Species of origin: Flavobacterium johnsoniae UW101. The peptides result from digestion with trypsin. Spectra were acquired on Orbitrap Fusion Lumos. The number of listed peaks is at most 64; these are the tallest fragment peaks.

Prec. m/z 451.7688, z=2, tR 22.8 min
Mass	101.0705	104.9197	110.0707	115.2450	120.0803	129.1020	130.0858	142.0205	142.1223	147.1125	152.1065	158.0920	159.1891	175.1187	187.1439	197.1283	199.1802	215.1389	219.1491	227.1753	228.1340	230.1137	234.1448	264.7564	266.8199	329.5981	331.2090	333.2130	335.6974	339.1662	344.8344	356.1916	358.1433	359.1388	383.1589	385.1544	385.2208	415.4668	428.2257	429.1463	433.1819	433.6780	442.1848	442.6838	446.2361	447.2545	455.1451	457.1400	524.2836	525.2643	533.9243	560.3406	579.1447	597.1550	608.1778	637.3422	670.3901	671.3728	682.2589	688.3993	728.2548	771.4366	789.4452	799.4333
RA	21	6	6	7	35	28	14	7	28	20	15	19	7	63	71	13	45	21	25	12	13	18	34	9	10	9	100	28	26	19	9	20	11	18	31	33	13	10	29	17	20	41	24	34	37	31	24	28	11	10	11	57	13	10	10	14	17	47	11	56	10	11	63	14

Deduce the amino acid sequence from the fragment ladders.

Precursor neutral mass is 901.523 Da (m/z 451.7688, charge state 2+).

From the C-terminus, the y series, with water plus one proton (19.018) as its origin:
y1 147.1125: +128.0947 = K
y2 234.1448: +87.0323 = S
y3 333.2130: +99.0682 = V
y4 447.2545: +114.0415 = N
y5 560.3406: +113.0861 = L/I
y6 688.3993: +128.0587 = Q
y7 789.4452: +101.0459 = T
Final y -> MH+: 113.09 = L/I

With a calculated mass of 901.523 Da, LTQLNVSK is the matched peptide. Caveat: nothing in these steps tells L from I.

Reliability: firm, 99%
Peak labels: Imm-Q 101.0705, y1-H2O 129.1020, y1-NH3 130.0858, y1 147.1125, a2 187.1439, b2-H2O 197.1283, b2 215.1389, y2 234.1448, y3 333.2130, y6-H2O++ 335.6974, internal-QLN 356.1916, y4 447.2545, y5 560.3406, y6-H2O 670.3901, y6-NH3 671.3728, y6 688.3993, y7-H2O 771.4366, y7 789.4452